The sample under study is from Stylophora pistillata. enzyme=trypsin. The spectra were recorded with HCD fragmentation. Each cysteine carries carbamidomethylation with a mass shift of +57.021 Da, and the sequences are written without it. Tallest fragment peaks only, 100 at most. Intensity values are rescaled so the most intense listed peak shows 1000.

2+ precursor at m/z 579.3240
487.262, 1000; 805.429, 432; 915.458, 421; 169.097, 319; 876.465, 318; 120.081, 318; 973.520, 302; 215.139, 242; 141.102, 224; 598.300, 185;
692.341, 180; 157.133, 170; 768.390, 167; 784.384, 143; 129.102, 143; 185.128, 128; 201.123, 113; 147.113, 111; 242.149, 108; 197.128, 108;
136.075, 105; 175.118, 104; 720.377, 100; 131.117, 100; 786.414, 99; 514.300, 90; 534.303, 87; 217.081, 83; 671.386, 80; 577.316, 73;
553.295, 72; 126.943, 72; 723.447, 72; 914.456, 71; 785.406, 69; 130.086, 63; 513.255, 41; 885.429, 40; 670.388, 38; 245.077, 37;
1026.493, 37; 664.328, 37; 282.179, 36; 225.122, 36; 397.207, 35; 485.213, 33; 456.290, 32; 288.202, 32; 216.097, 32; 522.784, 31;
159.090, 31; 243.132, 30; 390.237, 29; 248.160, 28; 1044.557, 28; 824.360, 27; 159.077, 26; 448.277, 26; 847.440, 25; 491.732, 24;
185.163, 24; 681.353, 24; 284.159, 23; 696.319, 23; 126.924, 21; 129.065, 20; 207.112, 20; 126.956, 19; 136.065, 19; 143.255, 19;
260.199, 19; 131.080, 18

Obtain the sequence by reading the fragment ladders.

Given a precursor m/z of 579.3240 and a charge of 2+, the neutral mass equals 1156.633 Da.

y ions read from the C-terminal end; the starting point is water plus a proton (19.018):
y1 147.113: +128.095 = K
y2 260.199: +113.086 = L/I
y4 448.277: +188.078 = a gap that could be G + M, or S + T
y5 577.316: +129.039 = E
y6 692.341: +115.025 = D
y7 805.429: +113.088 = L/I
y8 876.465: +71.036 = A
y9 973.520: +97.055 = P
y10 1044.557: +71.037 = A
Going from the last y ion to the whole peptide (MH+): 113.08 = L/I

Series: b; read from: N-terminus; start: a proton (1.007):
b2 185.128: +184.121 = a gap that could be A + L/I
b3 282.179: +97.051 = P

Reading, N- to C-terminus: LAPALDE[188.078 Da]LK (unresolved stretches are given as masses). Mass does not tell L from I, so L stands for either.

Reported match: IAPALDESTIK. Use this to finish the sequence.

ST accounts for the 188.078 gap (calc. 188.080).
Calculated mass 1156.634 Da; observed 1156.633 Da.

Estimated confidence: 99%
Matched peaks: 147.113 y1, 260.199 y2, 448.277 y4, 577.316 y5, 692.341 y6, 805.429 y7, 876.465 y8, 973.520 y9, 487.262 y9++, 1044.557 y10, 522.784 y10++, 185.128 b2, 282.179 b3, 129.102 y1-H2O, 130.086 y1-NH3, 157.133 a2, 397.207 internal PALD